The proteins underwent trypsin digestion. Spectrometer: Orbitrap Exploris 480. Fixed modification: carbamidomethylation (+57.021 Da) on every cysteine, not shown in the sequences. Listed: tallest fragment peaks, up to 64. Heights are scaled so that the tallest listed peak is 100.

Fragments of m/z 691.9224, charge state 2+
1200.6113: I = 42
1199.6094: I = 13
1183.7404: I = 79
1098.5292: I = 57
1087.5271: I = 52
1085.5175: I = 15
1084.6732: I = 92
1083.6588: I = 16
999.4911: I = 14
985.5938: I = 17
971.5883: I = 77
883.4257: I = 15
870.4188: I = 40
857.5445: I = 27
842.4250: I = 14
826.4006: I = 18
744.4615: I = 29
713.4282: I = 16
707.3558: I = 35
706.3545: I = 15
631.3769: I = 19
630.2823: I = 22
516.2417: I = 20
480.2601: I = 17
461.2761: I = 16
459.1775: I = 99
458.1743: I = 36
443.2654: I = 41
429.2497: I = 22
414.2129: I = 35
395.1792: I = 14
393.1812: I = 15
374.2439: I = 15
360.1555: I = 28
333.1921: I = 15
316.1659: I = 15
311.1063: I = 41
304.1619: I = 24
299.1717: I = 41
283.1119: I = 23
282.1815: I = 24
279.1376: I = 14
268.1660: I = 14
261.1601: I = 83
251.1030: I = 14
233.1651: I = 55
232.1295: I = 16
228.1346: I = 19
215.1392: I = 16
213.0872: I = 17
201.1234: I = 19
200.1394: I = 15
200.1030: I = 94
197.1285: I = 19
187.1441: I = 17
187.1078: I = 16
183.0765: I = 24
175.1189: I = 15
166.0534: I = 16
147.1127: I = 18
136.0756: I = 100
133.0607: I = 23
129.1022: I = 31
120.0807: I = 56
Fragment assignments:
147.1127 → y1 +K
631.3769 → y5
744.4615 → y6 +L
857.5445 → y7 +L
971.5883 → y8 +N
1084.6732 → y9 +L
1183.7404 → y10 +V
200.1030 → b2 +AQ
299.1717 → b3 +V
129.1022 → y1-H2O
183.0765 → b2-NH3
Top candidate: AQVLNLLNELKK
Estimated confidence: very high
Could also be: none
PTMs: none; Molecular formula: C62H111N17O18; Mass error: +0.7 ppm; Explained intensity: 27%; Backbone bonds with an ion: 7 of 11; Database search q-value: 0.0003; Measured neutral mass: 1381.830 Da